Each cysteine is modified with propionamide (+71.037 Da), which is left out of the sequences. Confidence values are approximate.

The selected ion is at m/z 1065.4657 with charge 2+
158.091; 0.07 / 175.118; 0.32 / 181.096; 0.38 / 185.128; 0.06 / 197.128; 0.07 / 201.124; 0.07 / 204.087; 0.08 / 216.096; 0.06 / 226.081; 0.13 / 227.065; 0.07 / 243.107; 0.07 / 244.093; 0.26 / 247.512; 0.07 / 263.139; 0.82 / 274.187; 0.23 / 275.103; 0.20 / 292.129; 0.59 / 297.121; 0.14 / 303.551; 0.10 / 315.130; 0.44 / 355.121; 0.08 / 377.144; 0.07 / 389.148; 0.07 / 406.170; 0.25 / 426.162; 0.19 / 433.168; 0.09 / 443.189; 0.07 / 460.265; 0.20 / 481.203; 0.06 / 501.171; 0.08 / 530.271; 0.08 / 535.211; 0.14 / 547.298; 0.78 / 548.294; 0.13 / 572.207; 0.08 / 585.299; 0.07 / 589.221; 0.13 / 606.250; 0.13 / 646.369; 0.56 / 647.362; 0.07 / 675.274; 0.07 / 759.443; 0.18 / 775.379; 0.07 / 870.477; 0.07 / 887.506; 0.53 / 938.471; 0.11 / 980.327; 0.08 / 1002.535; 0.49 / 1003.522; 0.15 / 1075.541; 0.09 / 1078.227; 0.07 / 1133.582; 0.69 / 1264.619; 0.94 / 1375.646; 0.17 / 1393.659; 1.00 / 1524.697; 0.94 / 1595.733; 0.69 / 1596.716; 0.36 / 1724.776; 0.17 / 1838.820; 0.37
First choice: YQNEAMEMMDQIVSWVR
Confidence: high
Mods: none
Molecular formula: C91H140N24O29S3
Mass error: -9.9 ppm
Backbone bonds with an ion: 15 of 16
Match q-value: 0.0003
Protein: N-acylglucosamine 2-epimerase (RENBP, Q2KIS1)
Protein positions: 143-159
Protein's organism: Bos taurus
Neutral mass: 2128.917 Da
Assignments:
ion	m/z
y1-NH3	158.091
y1	175.118
internal NE-CO	216.096
internal NE-H2O	226.081
internal QN	243.107
internal NE	244.093
y2	274.187
b2-NH3	275.103
b2	292.129
internal NEA-H2O	297.121
internal NEA	315.130
b3-NH3	389.148
b3	406.170
internal QNEA	443.189
y3	460.265
y4-NH3	530.271
b4	535.211
y4	547.298
b5-NH3	589.221
b5	606.250
y5	646.369
y6	759.443
y7-NH3	870.477
y7	887.506
y8	1002.535
y9	1133.582
y10	1264.619
y11-H2O	1375.646
y11	1393.659
y12	1524.697
y13	1595.733
y14	1724.776
y15	1838.820

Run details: Species: Bos taurus. Recorded for this sample: strain: German Holstein; material: kidney cortex and medulla; medium: total mixed ration, 15% crude protein. Protease: trypsin. The instrument used was Q Exactive HF.